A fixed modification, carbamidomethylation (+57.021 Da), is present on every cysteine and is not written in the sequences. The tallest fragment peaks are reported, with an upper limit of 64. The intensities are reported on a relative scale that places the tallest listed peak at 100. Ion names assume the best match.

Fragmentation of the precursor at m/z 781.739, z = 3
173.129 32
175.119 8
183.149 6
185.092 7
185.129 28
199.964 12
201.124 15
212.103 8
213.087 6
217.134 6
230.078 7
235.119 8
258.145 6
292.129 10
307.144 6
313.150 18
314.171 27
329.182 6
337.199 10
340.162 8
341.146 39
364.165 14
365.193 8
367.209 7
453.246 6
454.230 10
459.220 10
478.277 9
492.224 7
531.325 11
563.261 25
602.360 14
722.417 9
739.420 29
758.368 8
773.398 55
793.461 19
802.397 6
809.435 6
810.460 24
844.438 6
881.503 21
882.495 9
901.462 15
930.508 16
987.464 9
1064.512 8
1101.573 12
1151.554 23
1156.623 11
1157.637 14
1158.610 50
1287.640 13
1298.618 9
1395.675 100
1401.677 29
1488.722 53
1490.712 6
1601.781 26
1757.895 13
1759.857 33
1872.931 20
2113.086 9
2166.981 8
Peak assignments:
1395.675  y13
773.398  y7
341.146  b4-NH3
1759.857  y17
185.129  internal AL
563.261  y5
1151.554  y11
1872.931  y18
793.461  b9-H2O
930.508  b10-H2O
901.462  y9
364.165  y3
292.129  internal YGA
454.230  b5-NH3
1298.618  y12
722.417  b8-H2O
235.119  internal HP
340.162  b4-H2O
365.193  internal GVAH
1064.512  y10
212.103  b2-H2O
492.224  y4
213.087  b2-NH3
307.144  y2
802.397  y15^2
453.246  b5-H2O
844.438  y8
Best candidate: QTGALIGVAHPFSYGAPIAQGCK
Probability correct: 0.99
Elemental formula: C105H163N29O30S; Cleavages seen: 14 of 22; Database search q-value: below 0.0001; Precursor neutral mass: 2342.195 Da

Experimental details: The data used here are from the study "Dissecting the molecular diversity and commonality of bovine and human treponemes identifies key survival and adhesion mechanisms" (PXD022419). The sample: organism: Treponema phagedenis; material: cell pellet. The protease here was trypsin. The measurements were made on Q Exactive.